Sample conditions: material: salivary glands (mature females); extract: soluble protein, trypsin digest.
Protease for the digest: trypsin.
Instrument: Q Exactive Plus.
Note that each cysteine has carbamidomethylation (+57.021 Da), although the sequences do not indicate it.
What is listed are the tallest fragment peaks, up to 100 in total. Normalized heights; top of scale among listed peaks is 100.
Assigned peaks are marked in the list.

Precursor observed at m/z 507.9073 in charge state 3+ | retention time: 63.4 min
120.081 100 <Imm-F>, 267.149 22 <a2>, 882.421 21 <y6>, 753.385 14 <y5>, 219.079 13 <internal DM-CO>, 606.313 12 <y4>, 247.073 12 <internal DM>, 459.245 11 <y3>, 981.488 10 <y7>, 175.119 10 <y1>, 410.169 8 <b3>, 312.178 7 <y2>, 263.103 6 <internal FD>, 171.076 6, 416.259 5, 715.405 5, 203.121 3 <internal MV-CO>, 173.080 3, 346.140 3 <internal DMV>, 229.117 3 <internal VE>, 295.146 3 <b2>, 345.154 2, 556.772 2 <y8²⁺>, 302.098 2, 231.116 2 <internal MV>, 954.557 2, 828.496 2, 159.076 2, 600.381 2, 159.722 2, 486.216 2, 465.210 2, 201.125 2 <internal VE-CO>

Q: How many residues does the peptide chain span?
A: A total of 11 residues.

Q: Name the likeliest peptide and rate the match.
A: FFDMVEFFFHR
Match confidence: 90%

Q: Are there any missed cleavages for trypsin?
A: No site was missed.

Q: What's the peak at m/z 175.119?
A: The peak at m/z 175.119 is y1: the last residue (R), charge 1+.

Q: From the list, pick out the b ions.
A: b2 and b3.

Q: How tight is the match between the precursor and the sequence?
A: The theoretical m/z is 507.9043, which gives an error of +5.9 ppm.